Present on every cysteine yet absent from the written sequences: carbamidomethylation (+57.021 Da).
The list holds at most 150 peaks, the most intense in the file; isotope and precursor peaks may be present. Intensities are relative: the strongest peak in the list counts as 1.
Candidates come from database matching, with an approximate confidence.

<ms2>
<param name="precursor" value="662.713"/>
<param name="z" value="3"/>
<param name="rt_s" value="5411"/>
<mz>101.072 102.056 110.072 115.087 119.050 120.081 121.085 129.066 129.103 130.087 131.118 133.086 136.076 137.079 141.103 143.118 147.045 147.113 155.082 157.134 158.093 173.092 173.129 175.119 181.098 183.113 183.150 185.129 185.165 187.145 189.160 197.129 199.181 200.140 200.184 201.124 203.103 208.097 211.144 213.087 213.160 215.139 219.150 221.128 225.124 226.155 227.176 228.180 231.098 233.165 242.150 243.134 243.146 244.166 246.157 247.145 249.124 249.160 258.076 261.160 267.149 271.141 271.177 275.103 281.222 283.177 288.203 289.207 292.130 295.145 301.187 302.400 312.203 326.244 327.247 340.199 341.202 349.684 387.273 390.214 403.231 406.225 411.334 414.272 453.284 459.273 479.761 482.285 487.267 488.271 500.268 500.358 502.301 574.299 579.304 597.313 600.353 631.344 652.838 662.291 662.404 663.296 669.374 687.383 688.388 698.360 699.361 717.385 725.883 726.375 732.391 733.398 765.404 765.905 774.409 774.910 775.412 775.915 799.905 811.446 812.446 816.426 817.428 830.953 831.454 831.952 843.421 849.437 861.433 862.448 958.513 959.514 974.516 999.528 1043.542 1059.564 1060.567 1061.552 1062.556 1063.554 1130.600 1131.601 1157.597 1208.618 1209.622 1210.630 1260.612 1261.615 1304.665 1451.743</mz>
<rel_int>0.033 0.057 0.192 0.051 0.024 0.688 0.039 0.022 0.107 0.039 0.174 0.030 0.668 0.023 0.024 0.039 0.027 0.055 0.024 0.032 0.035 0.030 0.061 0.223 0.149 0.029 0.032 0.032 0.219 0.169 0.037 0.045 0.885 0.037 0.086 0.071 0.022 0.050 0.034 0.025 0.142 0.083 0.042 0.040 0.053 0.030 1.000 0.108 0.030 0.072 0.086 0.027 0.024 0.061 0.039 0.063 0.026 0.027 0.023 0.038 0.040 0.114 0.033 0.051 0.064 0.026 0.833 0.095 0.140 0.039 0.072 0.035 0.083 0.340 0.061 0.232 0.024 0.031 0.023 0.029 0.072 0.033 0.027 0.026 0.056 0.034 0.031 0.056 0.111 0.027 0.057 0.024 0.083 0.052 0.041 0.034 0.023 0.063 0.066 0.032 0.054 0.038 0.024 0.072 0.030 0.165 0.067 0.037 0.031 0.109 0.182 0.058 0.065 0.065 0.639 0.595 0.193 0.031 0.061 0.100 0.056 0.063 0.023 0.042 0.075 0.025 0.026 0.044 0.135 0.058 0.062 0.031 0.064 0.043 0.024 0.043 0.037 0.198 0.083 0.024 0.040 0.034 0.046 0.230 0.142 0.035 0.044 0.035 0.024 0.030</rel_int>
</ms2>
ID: LLVLPK[GG]FSLETEVDLR (firm)
Chemical formula: C91H152N22O27 | Theoretical neutral mass: 1985.1197 Da | Intensity explained: 65% | Bond coverage: 14 of 15 | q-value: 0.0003 | Protein: Plasminogen activator inhibitor 1 (SERPINE1, P05121) | Protein positions: 295-310 | Species: Homo sapiens | Neutral mass: 1985.117 Da
Marked peaks:
mz,ion
102.06,Imm-E
120.08,Imm-F
121.09,Imm-F iso1
158.09,y1-NH3
173.13,int SL-CO
175.12,y1
183.11,int SL-H2O
183.15,int LP-CO
185.17,int LV-CO
199.18,a2
200.18,a2 iso1
201.12,int SL
203.10,int ET-CO
211.14,int LP
213.09,int ET-H2O
213.16,int LV
215.14,int LE-CO
225.12,int LE-H2O
227.18,b2
228.18,b2 iso1
231.10,int ET
243.13,int LE
271.18,y2-NH3
288.20,y2
289.21,y2 iso1
312.20,int PK[GG]-CO
326.24,b3
327.25,b3 iso1
340.20,int PK[GG]
341.20,int PK[GG] iso1
390.21,int K[GG]F
403.23,y3
453.28,int LPK[GG]
487.27,int PK[GG]F
488.27,int PK[GG]F iso1
502.30,y4
574.30,int PK[GG]FS
600.35,int LPK[GG]F
631.34,y5
687.38,int PK[GG]FSL
688.39,int PK[GG]FSL iso1
725.88,y11^2
732.39,y6
733.40,y6 iso1
765.40,y12-H2O^2
765.91,y12-H2O^2 iso1
774.41,y12^2
774.91,y12^2 iso1
775.41,y12^2 iso2
775.92,y12^2 iso3
816.43,int PK[GG]FSLE
817.43,int PK[GG]FSLE iso1
830.95,y13^2
831.45,y13^2 iso1
831.95,y13^2 iso2
843.42,y7-H2O
861.43,y7
974.52,y8
1043.54,y9-H2O
1061.55,y9
1062.56,y9 iso1
1063.55,y9 iso2
1208.62,y10
1209.62,y10 iso1
1210.63,y10 iso2
Likely co-fragmented peptide: YQVFFFGTHETAFLGPK [z=3] - y1 147.11, y2 244.17, b2 292.13, y3 301.19, y4 414.27, y9 999.53, y11 1157.60, y12 1304.67, y13 1451.74

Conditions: The specimen is from Homo sapiens. Sample details: strain: U2OS; material: cells; treatment: MG132 (proteasome inhibitor); dose: 10 µM; time: 4 h; medium: DMEM with 10% fetal bovine serum; extract: diGly (K-ε-GG) antibody enrichment; fraction: pool P2. The proteins were cleaved with trypsin. Tandem mass spectra were obtained on Q Exactive by means of HCD fragmentation.